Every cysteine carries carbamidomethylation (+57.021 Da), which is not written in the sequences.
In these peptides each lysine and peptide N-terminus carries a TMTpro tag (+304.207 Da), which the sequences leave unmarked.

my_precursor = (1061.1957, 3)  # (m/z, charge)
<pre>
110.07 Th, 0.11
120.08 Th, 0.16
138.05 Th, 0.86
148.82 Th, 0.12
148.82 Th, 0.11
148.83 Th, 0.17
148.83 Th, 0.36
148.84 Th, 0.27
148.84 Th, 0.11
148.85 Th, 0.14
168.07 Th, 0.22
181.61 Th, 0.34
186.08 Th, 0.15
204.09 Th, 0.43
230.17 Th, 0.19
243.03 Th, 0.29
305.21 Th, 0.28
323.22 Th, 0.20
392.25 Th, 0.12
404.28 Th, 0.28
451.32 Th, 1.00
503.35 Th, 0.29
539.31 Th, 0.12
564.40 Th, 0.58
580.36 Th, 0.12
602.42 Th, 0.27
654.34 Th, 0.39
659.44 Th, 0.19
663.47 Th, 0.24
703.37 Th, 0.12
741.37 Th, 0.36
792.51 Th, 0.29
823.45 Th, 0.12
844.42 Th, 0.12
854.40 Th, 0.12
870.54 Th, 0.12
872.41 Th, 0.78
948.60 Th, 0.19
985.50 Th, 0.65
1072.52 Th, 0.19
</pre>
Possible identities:
1. SFDSMISTNCTEELENAGVEVLK	0.99
Modified residues: only the fixed ones | Theoretical neutral mass: 3180.5816 Da | Cleavages seen: 12 of 22 | From protein: Glutathione reductase, mitochondrial (GSR, P00390) | Location: 269-291 | Precursor neutral mass: 3180.565 Da | Order not shown by the fragments: T8-A17, G18-V19
Annotated peaks: 120.08 immonium F | 305.21 whole tag | 392.25 b1 | 451.32 y1 | 539.31 b2 | 564.40 y2 | 654.34 b3 | 663.47 y3 | 741.37 b4 | 792.51 y4 | 844.42 a5 | 854.40 b5-H2O | 872.41 b5 | 948.60 y6 | 985.50 b6 | 1072.52 b7

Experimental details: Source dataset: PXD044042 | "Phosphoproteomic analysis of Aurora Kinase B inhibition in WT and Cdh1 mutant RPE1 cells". Taxon: Homo sapiens. Conditions of this sample: strain: RPE1; material: cells; tmt mix: wild type and Cdh1 mutant, barasertib and untreated. Digestion protease: trypsin. Data were collected with HCD fragmentation on Orbitrap Eclipse.